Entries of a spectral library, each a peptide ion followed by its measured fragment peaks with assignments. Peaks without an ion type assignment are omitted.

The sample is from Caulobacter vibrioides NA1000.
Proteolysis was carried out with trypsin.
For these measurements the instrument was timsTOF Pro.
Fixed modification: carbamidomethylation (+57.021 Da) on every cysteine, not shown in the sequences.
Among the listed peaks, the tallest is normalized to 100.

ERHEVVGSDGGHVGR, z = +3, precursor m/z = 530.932
234.637 10 y4^2
267.622 6 b4-H2O^2
268.143 6 b2-H2O
276.627 9 b4^2
326.167 13 b5^2
331.206 16 y3
395.206 6 b7-H2O^2
412.193 12 y9-H2O^2
423.209 12 b3
468.259 6 y4
524.923 5 p-H2O^3
525.261 8 p-NH3^3
552.251 34 b4
582.309 35 y6
623.321 14 a5
634.285 7 b5-NH3
651.320 34 b5
653.312 6 y13^2
697.327 8 y7
750.392 5 b6
767.353 10 y8-NH3
784.367 10 y8
807.416 7 b7
823.376 9 y9-H2O
841.384 37 y9
940.456 9 y10
1590.776 100 p
How sure: 0.90

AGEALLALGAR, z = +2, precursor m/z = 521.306
229.127 5 y2-NH3
258.107 18 b3
298.212 6 ALL internal
300.693 5 y6^2
329.144 17 b4
416.263 13 y4
424.215 7 b5-H2O
442.226 4 b5
487.298 100 y5
600.379 83 y6
713.464 49 y7
784.503 12 y8
896.515 5 y9-NH3
How sure: 0.99

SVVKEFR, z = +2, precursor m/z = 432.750
263.154 1 b5-H2O^2
286.181 2 b3
290.165 2 y4^2
305.163 5 y2-NH3
322.188 46 y2
331.185 2 y5-NH3^2
423.741 5 p-H2O^2
451.230 66 y3
543.316 1 b5
561.314 1 y4-H2O
562.298 5 y4-NH3
579.323 100 y4
661.361 4 y5-NH3
678.395 9 y5
759.457 2 y6-H2O
864.498 16 p
How sure: 0.85